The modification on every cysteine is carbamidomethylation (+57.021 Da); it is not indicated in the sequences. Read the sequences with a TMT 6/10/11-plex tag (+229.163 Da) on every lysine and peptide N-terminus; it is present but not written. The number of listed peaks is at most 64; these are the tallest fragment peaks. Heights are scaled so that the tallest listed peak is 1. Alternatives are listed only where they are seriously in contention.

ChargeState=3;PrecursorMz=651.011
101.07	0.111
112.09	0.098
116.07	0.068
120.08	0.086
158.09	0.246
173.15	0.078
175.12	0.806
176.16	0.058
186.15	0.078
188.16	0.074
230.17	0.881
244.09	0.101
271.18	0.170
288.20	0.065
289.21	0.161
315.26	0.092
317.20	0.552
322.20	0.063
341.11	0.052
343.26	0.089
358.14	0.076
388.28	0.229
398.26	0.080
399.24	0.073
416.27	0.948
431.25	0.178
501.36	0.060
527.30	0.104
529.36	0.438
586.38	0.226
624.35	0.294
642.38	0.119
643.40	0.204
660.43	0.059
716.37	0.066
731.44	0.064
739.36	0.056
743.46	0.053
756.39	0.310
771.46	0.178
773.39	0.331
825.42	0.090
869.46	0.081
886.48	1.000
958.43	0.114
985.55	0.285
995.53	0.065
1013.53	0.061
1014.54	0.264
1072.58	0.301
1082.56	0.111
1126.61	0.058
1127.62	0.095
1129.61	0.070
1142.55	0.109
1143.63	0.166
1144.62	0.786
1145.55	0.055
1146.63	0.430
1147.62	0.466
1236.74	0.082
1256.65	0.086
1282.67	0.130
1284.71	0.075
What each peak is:
- whole tag, 230.17
- y1, 175.12
- b5, 756.39
- y6, 624.35
- y1-17, 158.09
- b2, 431.25
- y11, 1082.56
- y5, 527.30
- immonium R-17, 112.09
- y8, 825.42
- b6, 869.46
- y10, 995.53
- b8, 1013.53
- b9, 1126.61
- b5-17, 739.36
Sequences that fit:
* NSPNNISGISNPPGTPR: 0.98
Modified residues: only the fixed ones
Chemical formula: C79[13C]4H136N25[15N]O28
Cleavages seen: 9 of 16
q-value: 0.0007
Protein match: Single-stranded DNA-binding protein 3 (SSBP3, Q9BWW4)
Order not fixed by the main ion series: N1-S2, P3-N5, S10-N11, P13-P16

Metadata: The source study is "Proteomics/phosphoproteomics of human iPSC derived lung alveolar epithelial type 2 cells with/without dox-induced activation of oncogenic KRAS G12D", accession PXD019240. This sample is of Homo sapiens origin. The sample: strain: iPSC line with NKX2-1 GFP and SFTPC tdTomato reporters; material: iPSC-derived alveolar epithelial type 2 cells; genotype: doxycycline-inducible KRAS G12D in AAVS1; extract: whole proteome; tmt mix: doxycycline vs vehicle. The proteins had been digested by trypsin. Mass spectrometer: Q Exactive HF-X. Note that fragments of known charge are reported as if singly charged.